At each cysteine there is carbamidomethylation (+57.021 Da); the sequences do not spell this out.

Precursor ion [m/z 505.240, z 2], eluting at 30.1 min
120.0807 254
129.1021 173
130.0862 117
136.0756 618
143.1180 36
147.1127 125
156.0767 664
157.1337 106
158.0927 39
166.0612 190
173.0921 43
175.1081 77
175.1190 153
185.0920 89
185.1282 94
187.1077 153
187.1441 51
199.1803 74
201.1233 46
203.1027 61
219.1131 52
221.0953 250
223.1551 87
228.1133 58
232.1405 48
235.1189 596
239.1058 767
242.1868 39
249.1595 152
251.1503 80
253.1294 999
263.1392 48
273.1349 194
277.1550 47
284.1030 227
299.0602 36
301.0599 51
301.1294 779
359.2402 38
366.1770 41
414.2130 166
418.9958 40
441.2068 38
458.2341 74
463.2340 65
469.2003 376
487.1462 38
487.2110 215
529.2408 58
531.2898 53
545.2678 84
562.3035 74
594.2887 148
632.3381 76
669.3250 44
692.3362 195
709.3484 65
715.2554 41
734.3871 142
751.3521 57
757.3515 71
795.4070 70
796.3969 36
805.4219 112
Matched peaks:
y1 +H	156.0767
y2 +P	253.1294
y6	709.3484
b2 +YH	301.1294
b3 +I	414.2130
b4 +D	529.2408
b6 +LD	757.3515
y2-H2O	235.1189
y4-H2O	463.2340
a2	273.1349
int(HID)	366.1770
imm(Y)	136.0756
Sequence: YHIDLDPH (prob. 0.95)
PTMs: none
Elemental formula: C46H64N12O14
Neutral mass: 1008.465 Da
Residues whose order the peaks leave open: Y1-H2, L5-D6

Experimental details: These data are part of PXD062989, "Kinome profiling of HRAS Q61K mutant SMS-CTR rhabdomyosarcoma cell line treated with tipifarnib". The sample analysed here came from Homo sapiens. Conditions of this sample: strain: SMS-CTR; material: rhabdomyosarcoma cell line; genotype: HRAS Q61K mutant; extract: multiplexed kinase inhibitor bead enrichment. Enzyme used for proteolysis: trypsin. Acquisition details: instrument Q Exactive HF, fragmentation HCD.